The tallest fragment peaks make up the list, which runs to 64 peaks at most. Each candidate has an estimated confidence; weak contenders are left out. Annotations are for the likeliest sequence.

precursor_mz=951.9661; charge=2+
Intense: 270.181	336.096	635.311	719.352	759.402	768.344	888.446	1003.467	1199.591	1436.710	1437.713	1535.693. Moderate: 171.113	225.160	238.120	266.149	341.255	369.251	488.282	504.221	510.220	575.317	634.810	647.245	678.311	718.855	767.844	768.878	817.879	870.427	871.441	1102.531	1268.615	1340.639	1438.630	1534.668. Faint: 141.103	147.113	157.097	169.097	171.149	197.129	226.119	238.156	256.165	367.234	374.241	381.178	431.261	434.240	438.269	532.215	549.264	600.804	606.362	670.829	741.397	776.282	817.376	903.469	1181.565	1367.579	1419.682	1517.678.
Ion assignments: 270.181 b3; 759.402 y9; 1199.591 y13; 1437.713 y16-98 iso1; 1003.467 y11; 888.446 y10; 336.096 int PAS(+79.97); 1436.710 y16-98; 341.255 a4; 1268.615 y14-98; 647.245 int PAS(+79.97)PVD; 634.810 y14-98^2; 767.844 y16^2; 369.251 b4; 171.113 b2; 870.427 y10-18; 1534.668 y16; 718.855 y16-98^2; 575.317 y7; 488.282 y6; 1102.531 y12; 532.215 int PAS(+79.97)PV; 256.165 int GVV; 147.113 y1; 1181.565 y13-18; 169.097 int PA; 606.362 b7-98; 817.376 y17^2; 141.103 int PA-28; 431.261 y5; 741.397 y9-18; 157.097 int GV; 367.234 int VVPA; 374.241 y4; 197.129 int VP
Best match: IGVVPAS(+79.97)PVDEPSSGGGGLK, probability 99%
Calculated mass: 1901.9136 Da
Mass error: +2.1 ppm
Explained intensity: 66%
Bond coverage: 13 of 19
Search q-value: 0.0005
Species: Sordaria macrospora
Precursor neutral mass: 1901.918 Da
Stretches of unproven order: I1-G2, P5-S7, P12-S13, G17-L19

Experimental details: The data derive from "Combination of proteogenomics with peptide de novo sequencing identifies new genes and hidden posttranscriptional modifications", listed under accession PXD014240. The specimen is from Sordaria macrospora. Sample conditions: strain: R19027 (wild type); genotype: wild type; genome: PRJNA391581; material: mycelium; time: 7 days; medium: BMM liquid medium; method: trypsin digestion, pH 8. Protease for the digest: trypsin.